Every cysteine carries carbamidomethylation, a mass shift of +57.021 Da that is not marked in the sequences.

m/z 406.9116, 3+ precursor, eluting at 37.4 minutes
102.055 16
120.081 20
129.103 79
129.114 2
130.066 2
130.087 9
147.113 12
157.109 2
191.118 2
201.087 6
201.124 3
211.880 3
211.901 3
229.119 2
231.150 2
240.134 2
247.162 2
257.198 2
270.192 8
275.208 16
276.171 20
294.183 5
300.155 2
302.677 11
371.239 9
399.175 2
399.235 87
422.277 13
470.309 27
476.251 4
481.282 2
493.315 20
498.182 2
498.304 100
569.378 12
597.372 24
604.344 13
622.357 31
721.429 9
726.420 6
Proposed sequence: RLEVVEAFKK
Chance of being right: 99%
Mods: none
Formula: C56H95N15O15
Calculated monoisotopic mass: 1217.7132 Da
Error: -0.2 ppm
Intensity explained: 96%
Bonds covered: 8 of 9
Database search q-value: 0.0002
Protein: DNA-directed RNA polymerase subunit beta' (rpoC, Q18CF3)
Taxon: Clostridioides difficile
Measured neutral mass: 1217.713 Da
Assignments: 102.055: immonium E | 120.081: immonium F | 129.103: y1-H2O | 129.114: a1 | 130.087: y1-NH3 | 147.113: y1 | 191.118: b3-H2O^2 | 201.087: int EA | 201.124: int EV-CO | 229.119: int EV | 247.162: y4^2 | 257.198: y2-H2O | 270.192: b2 | 275.208: y2 | 276.171: int FK | 300.155: int VEA | 302.677: y5-H2O^2 | 371.239: a3 | 399.235: b3 | 422.277: y3 | 470.309: a4 | 476.251: int EAFK | 481.282: b4-NH3 | 493.315: y4 | 498.304: b4 | 569.378: a5 | 597.372: b5 | 604.344: y5-H2O | 622.357: y5 | 721.429: y6 | 726.420: b6

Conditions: The biological material was derived from Clostridioides difficile 630. Experimental condition: strain: 630; material: spores; extract: total spore proteins, urea 8 M. The peptides result from digestion with trypsin. Fragment spectra were generated by HCD and measured on Q Exactive HF.